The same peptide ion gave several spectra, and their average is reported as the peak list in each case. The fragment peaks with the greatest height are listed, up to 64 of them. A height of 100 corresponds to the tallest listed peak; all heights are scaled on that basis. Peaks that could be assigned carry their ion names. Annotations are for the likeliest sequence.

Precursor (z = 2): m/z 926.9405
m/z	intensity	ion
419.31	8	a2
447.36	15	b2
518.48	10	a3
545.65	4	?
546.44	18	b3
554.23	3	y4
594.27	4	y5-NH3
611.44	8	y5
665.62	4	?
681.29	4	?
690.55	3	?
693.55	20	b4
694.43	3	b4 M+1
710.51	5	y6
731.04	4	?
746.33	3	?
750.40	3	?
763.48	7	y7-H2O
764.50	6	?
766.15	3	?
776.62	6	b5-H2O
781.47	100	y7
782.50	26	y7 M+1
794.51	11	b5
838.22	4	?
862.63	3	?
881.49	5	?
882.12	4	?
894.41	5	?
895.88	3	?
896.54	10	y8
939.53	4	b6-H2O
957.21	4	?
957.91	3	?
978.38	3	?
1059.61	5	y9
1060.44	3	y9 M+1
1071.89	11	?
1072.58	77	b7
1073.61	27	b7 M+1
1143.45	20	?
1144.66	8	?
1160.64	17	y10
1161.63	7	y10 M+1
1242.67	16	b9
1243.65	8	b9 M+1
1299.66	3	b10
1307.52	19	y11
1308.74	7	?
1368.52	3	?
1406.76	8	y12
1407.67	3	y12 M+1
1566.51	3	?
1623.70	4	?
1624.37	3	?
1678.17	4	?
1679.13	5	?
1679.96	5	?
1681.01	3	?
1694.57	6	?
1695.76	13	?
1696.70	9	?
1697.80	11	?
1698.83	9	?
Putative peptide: [TMT6plex]-GC[Carbamidomethyl]VFTYDAVGSYER
Confidence: 0.99
Other possibilities: -
PTMs: a TMT 6/10/11-plex tag on the N-terminus and carbamidomethylation on C2
Elemental formula: C79[13C]4H122N19[15N]O26S
Monoisotopic mass: 1851.8664 Da
Residues whose order the peaks leave open: G1-C2, S11-R14

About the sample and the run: The sample analysed here came from Zea mays. Fragmentation | CID. Fragments were measured at unit resolution, so match them within 0.5 m/z.